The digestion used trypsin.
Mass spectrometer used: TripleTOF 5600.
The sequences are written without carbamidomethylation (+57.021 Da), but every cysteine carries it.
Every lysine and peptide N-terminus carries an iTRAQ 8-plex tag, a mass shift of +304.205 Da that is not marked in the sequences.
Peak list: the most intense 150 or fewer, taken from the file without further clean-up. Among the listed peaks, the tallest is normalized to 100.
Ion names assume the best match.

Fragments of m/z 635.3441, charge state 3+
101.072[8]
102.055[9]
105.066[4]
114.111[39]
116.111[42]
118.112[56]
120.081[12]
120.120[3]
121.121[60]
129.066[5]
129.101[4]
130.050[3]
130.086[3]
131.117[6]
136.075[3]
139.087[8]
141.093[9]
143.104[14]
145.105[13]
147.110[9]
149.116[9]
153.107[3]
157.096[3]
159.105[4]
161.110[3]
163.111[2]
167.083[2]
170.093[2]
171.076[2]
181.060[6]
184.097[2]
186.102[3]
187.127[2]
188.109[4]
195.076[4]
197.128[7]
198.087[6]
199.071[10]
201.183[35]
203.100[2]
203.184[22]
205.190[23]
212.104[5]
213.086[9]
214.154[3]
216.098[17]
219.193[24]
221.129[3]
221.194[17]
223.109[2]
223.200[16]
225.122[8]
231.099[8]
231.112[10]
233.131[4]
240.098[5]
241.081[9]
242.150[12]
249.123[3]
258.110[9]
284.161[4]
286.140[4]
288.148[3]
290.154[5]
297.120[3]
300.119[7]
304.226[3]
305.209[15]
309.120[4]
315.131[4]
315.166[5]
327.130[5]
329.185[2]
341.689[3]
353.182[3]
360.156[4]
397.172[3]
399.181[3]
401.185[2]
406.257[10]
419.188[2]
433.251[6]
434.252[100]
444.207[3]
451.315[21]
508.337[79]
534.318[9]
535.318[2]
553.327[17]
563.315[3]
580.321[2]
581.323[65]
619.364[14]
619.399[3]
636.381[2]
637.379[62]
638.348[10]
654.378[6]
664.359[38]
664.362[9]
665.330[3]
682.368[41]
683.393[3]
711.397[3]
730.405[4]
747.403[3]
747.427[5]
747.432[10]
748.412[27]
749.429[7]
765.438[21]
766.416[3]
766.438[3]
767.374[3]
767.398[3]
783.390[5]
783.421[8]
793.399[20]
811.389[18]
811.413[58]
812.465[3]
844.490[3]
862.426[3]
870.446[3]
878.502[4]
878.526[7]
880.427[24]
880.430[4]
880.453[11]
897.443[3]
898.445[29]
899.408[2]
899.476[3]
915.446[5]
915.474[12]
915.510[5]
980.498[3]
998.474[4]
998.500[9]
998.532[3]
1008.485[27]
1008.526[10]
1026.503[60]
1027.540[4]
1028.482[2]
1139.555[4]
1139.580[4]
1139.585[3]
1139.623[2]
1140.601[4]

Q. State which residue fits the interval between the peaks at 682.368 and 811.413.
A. The spacing comes out at 129.045. That corresponds to glutamate (E), residue mass 129.043.

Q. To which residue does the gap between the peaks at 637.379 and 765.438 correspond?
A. Spacing 128.059 -> glutamine (Q), residue mass 128.059.

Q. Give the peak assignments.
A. 451.32 y1 +K | 508.34 y2 +G | 637.38 y3 +E | 765.44 y4 +Q | 878.53 y5 +L | 434.25 b1 +E | 581.32 b2 +F | 682.37 b3 +T | 811.41 b4 +E | 898.45 b5 +S | 1026.50 b6 +Q | 1139.58 b7 +L | 619.36 y3-H2O | 747.43 y4-H2O | 748.41 y4-NH3 | 563.32 b2-H2O | 664.36 b3-H2O | 793.40 b4-H2O | 880.43 b5-H2O | 1008.49 b6-H2O | 406.26 a1 | 553.33 a2 | 654.38 a3 | 783.42 a4 | 870.45 a5 | 998.50 a6 | 198.09 internal SQ-H2O | 203.10 internal TE-CO | 213.09 internal TE-H2O | 214.15 internal QL-CO | 216.10 internal SQ | 221.13 internal FT-CO | 231.10 internal TE | 231.11 internal FT-H2O | 240.10 internal QE-H2O | 242.15 internal QL | 249.12 internal FT | 258.11 internal QE | 297.12 internal QEG-H2O | 315.13 internal QEG | 101.07 imm Q | 102.06 imm E | 114.11 reporter | 116.11 reporter | 118.11 reporter | 120.12 reporter | 121.12 reporter | 766.44 y4 isotope

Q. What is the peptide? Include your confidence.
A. EFTESQLQEGK (99%)